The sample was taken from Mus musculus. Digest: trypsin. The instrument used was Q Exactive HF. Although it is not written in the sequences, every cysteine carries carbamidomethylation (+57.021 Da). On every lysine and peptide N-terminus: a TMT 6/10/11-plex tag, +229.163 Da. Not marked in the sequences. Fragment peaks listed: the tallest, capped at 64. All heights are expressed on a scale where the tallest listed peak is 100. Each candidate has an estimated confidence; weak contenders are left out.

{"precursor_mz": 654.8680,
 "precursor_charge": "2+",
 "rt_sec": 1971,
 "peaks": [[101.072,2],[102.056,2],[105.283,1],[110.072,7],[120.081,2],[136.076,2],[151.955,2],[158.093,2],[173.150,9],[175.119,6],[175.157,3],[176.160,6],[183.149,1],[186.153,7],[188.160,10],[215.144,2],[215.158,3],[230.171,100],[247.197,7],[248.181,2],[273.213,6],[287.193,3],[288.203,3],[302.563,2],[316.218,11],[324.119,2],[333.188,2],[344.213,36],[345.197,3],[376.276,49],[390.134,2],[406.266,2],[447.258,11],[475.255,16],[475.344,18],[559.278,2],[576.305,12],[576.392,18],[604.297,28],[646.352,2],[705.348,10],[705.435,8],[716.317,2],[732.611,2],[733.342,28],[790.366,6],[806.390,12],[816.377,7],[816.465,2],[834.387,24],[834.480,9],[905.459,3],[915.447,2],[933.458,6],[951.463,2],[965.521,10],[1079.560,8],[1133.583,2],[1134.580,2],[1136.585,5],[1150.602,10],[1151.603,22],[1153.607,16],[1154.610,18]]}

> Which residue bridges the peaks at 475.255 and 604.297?
For a gap of 129.042, the match is glutamate (E), with residue mass 129.043.

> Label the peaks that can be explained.
376.276 y1 +K; 475.344 y2 +V; 576.392 y3 +T; 705.435 y4 +Q[Deamidated]; 834.480 y5 +E; 965.521 y6 +M; 344.213 b1 +N; 475.255 b2 +M; 604.297 b3 +E; 733.342 b4 +Q[Deamidated]; 834.387 b5 +T; 933.458 b6 +V; 816.465 y5-H2O; 716.317 b4-NH3; 816.377 b5-H2O; 915.447 b6-H2O; 316.218 a1; 447.258 a2; 576.305 a3; 705.348 a4; 806.390 a5; 905.459 a6; 646.352 prec-NH3 2+; 390.134 int(MEQ[Deamidated]); 102.056 E immonium; 230.171 cleaved tag

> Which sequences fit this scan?
1. NMEQ[Deamidated]TVK [firm]

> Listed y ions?
y1, y2, y3, y4, y5 and y6.